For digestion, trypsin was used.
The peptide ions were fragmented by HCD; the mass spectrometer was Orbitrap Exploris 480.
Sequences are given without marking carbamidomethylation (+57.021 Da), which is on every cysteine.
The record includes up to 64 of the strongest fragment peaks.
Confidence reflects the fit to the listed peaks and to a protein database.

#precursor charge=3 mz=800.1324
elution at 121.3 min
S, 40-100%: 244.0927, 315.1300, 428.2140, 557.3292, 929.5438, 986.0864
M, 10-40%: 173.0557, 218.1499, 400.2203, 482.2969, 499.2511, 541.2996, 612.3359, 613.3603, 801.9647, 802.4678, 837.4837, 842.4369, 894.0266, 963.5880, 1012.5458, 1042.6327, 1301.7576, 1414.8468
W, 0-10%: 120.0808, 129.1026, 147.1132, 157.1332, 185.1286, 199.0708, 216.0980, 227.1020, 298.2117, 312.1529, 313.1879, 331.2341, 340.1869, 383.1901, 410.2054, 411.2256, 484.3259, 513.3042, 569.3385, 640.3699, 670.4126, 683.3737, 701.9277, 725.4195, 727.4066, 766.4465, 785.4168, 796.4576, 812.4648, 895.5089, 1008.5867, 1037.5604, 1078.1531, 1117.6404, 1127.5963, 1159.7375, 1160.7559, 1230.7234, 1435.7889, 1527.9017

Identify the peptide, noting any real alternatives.
DGAAILALAAESRPVPPVIPELAK
Probability: 99%
Not ruled out: n/a

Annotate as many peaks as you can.
b4 at 315.1300; b3 at 244.0927; y19^2 at 986.0864; y5 at 557.3292; y18^2 at 929.5438; b5 at 428.2140; y9 at 963.5880; y16^2 at 837.4837; y17^2 at 894.0266; b2 at 173.0557; y20^2 at 1042.6327; b7 at 612.3359; y15^2 M+1 at 802.4678; y9^2 at 482.2969; y15^2 at 801.9647; b6 at 541.2996; a5 at 400.2203; y2 at 218.1499; internal-IPE at 340.1869; y3 at 331.2341; y1 at 147.1132; internal-PE at 227.1020; y21^2 at 1078.1531; b8 at 725.4195; internal-GAAI at 313.1879; y6 at 670.4126; b15 at 1435.7889; y14^2 at 766.4465; y1-H2O at 129.1026; a3 at 216.0980; y13^2 at 701.9277; b9 at 796.4576; b5-H2O at 410.2054; internal-AI at 185.1286; internal-PELA at 411.2256; a6 at 513.3042; b23-H2O^2 at 1117.6404; internal-AIL at 298.2117; internal-AI-CO at 157.1332

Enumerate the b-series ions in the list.
b2, b3, b4, b5, b6, b7, b8, b9 and b15.

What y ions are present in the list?
y1, y2, y3, y5, y6, y9, y13, y14, y15, y16, y17, y18, y19, y20 and y21.

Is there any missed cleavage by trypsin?
None were missed.